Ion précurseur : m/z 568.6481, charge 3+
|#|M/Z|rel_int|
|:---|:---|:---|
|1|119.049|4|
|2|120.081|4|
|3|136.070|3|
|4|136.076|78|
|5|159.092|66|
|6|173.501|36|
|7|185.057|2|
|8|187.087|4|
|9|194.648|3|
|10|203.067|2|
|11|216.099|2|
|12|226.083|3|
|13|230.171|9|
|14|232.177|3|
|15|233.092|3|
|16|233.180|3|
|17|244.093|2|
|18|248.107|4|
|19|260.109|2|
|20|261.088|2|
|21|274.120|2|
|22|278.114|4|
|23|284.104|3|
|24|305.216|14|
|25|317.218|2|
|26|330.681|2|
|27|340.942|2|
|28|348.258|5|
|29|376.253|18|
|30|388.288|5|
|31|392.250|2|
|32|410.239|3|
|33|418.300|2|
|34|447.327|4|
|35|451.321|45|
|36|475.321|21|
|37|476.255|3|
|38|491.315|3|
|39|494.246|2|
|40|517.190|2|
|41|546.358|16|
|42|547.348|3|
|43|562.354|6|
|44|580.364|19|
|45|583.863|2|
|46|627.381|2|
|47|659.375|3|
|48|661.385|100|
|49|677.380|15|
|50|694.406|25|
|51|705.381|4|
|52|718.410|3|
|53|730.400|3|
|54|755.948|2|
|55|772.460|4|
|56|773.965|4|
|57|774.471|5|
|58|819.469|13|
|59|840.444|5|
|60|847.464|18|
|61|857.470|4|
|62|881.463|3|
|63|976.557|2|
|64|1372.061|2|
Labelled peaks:
m/z 451.321: y1
m/z 580.364: y2
m/z 694.406: y3
m/z 857.470: y4
m/z 376.253: b1
m/z 475.321: b2
m/z 546.358: b3
m/z 661.385: b4
m/z 847.464: b5
m/z 562.354: y2-18
m/z 677.380: y3-17
m/z 840.444: y4-17
m/z 348.258: a1
m/z 447.327: a2
m/z 819.469: a5
m/z 216.099: int(NE-28)
m/z 226.083: int(NE-18)
m/z 244.093: int(NE)
m/z 278.114: int(YN)
m/z 136.076: immonium Y
m/z 159.092: immonium W
m/z 305.216: intact tag
Proposed peptides:
  [TMTpro]-AVADWYNEK[TMTpro] (confidence 0.99)
Molecular formula: C66[13C]14H120N14[15N]4O22
Calculated mass: 1702.9176 Da
Explained intensity: 75%
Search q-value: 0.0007
Residues the ladder does not order: none

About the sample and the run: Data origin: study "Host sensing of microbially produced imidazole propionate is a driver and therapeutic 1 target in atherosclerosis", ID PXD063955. The sample material stems from Mus musculus. For digestion, trypsin was used. Recorded with HCD fragmentation (instrument: Orbitrap Fusion).